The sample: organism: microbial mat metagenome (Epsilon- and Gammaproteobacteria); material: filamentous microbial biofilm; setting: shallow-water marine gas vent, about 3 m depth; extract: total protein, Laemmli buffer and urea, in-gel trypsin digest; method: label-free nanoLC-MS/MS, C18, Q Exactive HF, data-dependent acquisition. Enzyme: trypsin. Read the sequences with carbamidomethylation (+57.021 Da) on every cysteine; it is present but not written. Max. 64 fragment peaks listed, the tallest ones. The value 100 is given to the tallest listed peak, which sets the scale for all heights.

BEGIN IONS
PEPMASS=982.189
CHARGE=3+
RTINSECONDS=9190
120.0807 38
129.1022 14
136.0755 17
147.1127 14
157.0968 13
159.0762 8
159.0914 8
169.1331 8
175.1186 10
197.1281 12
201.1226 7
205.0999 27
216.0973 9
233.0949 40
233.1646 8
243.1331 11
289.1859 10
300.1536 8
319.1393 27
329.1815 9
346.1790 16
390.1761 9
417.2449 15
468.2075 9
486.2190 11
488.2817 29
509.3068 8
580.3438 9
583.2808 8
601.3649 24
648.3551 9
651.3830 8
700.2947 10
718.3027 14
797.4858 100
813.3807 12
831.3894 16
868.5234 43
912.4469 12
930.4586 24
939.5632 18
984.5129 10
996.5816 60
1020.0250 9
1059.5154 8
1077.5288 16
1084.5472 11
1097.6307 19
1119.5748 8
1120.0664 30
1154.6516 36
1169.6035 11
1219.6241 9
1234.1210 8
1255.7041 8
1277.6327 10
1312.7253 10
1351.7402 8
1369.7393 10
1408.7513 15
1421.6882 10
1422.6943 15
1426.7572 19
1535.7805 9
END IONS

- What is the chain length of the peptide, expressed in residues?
  The peptide has 32 residues.

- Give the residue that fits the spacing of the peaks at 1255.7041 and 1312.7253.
  Spacing 57.0212 -> glycine (G), residue mass 57.0215.

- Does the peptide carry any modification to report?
  No, none.

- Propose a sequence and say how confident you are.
  TMLEGADLVFISAGLGGGTGTGAAPVIAQAAK
Conf.: 0.99
Other candidates: none

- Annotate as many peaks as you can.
  y8 (797.49); y11 (996.58); y9 (868.52); b2 (233.09); imm(F) (120.08); y13 (1154.65); y5 (488.28); a2 (205.10); y6 (601.36); b9 (930.46); y12 (1097.63); y17 (1426.76); y10 (939.56); b8 (831.39); b3 (346.18); b10 (1077.53); y4 (417.24); y17-18 (1408.75); y1 (147.11); b7 (718.30); y1-18 (129.10); internal PV (197.13); b8-18 (813.38); b9-18 (912.45); internal LE (243.13); b12 (1277.63); y16 (1369.74); y15 (1312.73); y3 (289.19); b7-18 (700.29); internal ISAG (329.18); internal SAG (216.10); internal PVIAQA (580.34); y15-17^2+ (648.36); y14 (1255.70); internal LEG (300.15); b10-18 (1059.52); internal SA (159.08); y16-18 (1351.74); internal PVIAQ (509.31); internal PV-28 (169.13); y2-17 (201.12)

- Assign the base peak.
  At m/z 797.4858 the ion is y8, which denotes the last 8 residues (PVIAQAAK), charge 1+.

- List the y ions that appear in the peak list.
  y1, y3, y4, y5, y6, y8, y9, y10, y11, y12, y13, y14, y15, y16 and y17.